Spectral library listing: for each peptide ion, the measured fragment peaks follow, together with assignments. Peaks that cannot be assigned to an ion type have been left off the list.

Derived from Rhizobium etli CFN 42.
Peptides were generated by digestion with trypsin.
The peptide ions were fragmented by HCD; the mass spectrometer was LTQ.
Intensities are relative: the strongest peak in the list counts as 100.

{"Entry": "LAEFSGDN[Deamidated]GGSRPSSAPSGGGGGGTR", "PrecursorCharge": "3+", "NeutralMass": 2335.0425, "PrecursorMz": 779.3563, "mass_to_charge": [938.414, 1011.949, 894.898, 751.360, 185.129, 1076.469, 808.873, 157.134, 175.119, 802.380, 314.172, 1111.993, 1067.467, 401.694, 866.385, 1144.541, 705.324, 929.416, 120.081, 1003.437, 201.087, 618.297], "intensity": [100, 65, 58, 56, 45, 33, 31, 27, 26, 25, 23, 20, 18, 16, 14, 12, 11, 10, 9, 8, 8, 8], "ann": ["y22++", "y23++", "y21++", "y18++", "b2", "y24++", "y19++", "a2", "y1", "y10", "b3", "y25++", "y24-H2O++", "y10++", "y20++", "y14", "y9", "y22-H2O++", "imm F", "y23-NH3++", "int. AE", "y8"]}
Estimated probability: 99%

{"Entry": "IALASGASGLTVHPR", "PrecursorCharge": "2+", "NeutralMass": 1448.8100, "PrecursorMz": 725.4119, "mass_to_charge": [1081.577, 272.173, 994.544, 1152.614, 866.487, 185.129, 298.213, 175.119, 779.453, 409.232, 937.522, 609.349, 157.134, 633.353, 1265.702, 541.292, 576.810, 256.166, 508.302], "intensity": [100, 72, 58, 56, 51, 48, 37, 34, 27, 23, 23, 19, 15, 13, 13, 11, 11, 8, 8], "ann": ["y11", "y2", "y10", "y12", "y8", "b2", "b3", "y1", "y7", "y3", "y9", "y5", "a2", "y13++", "y13", "y11++", "y12++", "int. ALA", "y4"]}
Estimated probability: 99%

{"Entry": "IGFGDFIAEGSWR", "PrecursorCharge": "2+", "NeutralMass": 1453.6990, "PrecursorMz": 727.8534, "mass_to_charge": [705.333, 1137.536, 818.418, 120.081, 965.487, 1341.627, 505.253, 1080.510, 634.297, 320.125, 175.120, 377.147, 1284.606, 171.113, 490.231], "intensity": [100, 65, 62, 54, 51, 35, 30, 26, 25, 20, 20, 14, 12, 10, 9], "ann": ["y6", "y10", "y7", "imm F", "y8", "y12", "y4", "y9", "y5", "int. FGD", "y1", "int. GFGD", "y11", "b2", "b5"]}
Estimated probability: 90%